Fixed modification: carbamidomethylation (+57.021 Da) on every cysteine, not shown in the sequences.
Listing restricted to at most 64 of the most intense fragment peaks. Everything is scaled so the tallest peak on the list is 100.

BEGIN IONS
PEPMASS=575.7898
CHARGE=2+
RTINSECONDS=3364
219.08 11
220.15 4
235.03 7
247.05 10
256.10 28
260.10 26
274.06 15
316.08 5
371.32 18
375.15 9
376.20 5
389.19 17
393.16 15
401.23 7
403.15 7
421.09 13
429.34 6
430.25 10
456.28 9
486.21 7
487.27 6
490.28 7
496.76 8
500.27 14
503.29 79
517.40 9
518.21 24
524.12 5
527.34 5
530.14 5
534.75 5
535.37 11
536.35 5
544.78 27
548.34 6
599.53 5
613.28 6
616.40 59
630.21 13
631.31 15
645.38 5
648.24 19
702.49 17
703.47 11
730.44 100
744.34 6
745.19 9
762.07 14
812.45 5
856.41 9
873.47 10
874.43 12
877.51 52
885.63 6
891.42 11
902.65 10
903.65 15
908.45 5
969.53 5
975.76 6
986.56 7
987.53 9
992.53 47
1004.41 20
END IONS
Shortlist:
1. GTDFNLNELK [0.99]
Error: -1.4 ppm
Bond coverage: 8 of 9
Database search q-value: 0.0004
Order taken from the database: G1-T2
Peak labels:
| m/z | ion |
|---|---|
| 256.10 | b3-H2O |
| 260.10 | y2 |
| 274.06 | b3 |
| 389.19 | y3 |
| 393.16 | a4 |
| 403.15 | b4-H2O |
| 421.09 | b4 |
| 486.21 | y4-NH3 |
| 496.76 | y8++ |
| 503.29 | y4 |
| 518.21 | b5-NH3 |
| 535.37 | b5 |
| 536.35 | b5 iso1 |
| 616.40 | y5 |
| 630.21 | b6-H2O |
| 631.31 | b6-NH3 |
| 648.24 | b6 |
| 730.44 | y6 |
| 744.34 | b7-H2O |
| 745.19 | b7-NH3 |
| 873.47 | b8-H2O |
| 874.43 | b8-NH3 |
| 877.51 | y7 |
| 891.42 | b8 |
| 986.56 | b9-H2O |
| 987.53 | b9-NH3 |
| 992.53 | y8 |
| 1004.41 | b9 |

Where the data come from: The biological source of the sample is Ovis aries. Granulosa cells lysed in SDS buffer; 50 µg protein run on SDS-PAGE, cut into 4 strips, in-gel reduced, alkylated, trypsin digested, C18 cleaned; nanoLC (C18, 90 min gradient) on LTQ Orbitrap Velos Pro, positive DDA top-20 CID. The sample: strain: Ile-de-France; material: granulosa cells from preovulatory follicles; fraction: gel band 4. The protease here was trypsin. Source instrument: LTQ Orbitrap Velos. Low-resolution MS/MS; allow 0.5 m/z on fragment masses.